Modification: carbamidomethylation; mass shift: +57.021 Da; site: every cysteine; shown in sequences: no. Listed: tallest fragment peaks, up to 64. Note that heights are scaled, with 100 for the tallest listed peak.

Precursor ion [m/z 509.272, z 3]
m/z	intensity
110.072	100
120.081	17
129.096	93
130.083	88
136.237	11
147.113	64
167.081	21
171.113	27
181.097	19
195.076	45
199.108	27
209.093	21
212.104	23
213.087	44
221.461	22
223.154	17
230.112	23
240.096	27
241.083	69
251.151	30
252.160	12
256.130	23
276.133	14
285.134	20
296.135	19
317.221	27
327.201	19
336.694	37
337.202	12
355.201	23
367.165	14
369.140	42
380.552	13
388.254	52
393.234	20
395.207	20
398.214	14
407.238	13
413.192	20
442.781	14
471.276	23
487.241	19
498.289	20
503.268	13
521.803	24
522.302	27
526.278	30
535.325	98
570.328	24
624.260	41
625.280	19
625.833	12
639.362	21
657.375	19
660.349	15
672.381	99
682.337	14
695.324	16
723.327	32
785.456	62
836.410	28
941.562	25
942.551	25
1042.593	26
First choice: QEEPTGVIHFAGLK (confidence 99%)
Modifications: none
Chemical formula: C69H108N18O21
Theoretical neutral mass: 1524.7936 Da
Cleavages seen: 9 of 13
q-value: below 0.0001
Organism: Streptococcus pneumoniae
Order not fixed by the main ion series: Q1-E3, G6-V7, G12-L13
Fragment assignments:
110.07  Imm-H
120.08  Imm-F
147.11  y1
171.11  int. GL
181.10  int. PT-H2O
199.11  int. PT
223.15  int. IH-CO
230.11  a2
240.10  b2-H2O
241.08  b2-NH3
251.15  int. IH
256.13  int. PTG
276.13  int. FAG
285.13  int. HF
317.22  y3
336.69  y6++
369.14  b3-H2O
388.25  y4
393.23  y7++
398.21  int. IHF
407.24  int. GVIH
413.19  int. HFAG
471.28  y9++
487.24  b9-H2O++
503.27  precursor-H2O+++
521.80  y10++
522.30  y10++ M+1
535.33  y5
570.33  y11++
624.26  b6-H2O
672.38  y6
723.33  b7-H2O
785.46  y7
836.41  b8-H2O
941.56  y9
1042.59  y10

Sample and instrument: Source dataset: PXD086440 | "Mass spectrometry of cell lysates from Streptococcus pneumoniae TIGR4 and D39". Species listed for the study: Streptococcus pneumoniae TIGR4 and Streptococcus pneumoniae D39. Experimental condition: strain: TIGR4; genotype: wild type; material: cell lysate; extract: size-exclusion fractions 4-5, >10 kDa, SDS-PAGE band. Proteolytic enzyme: trypsin. Instrument of acquisition: Q Exactive HF.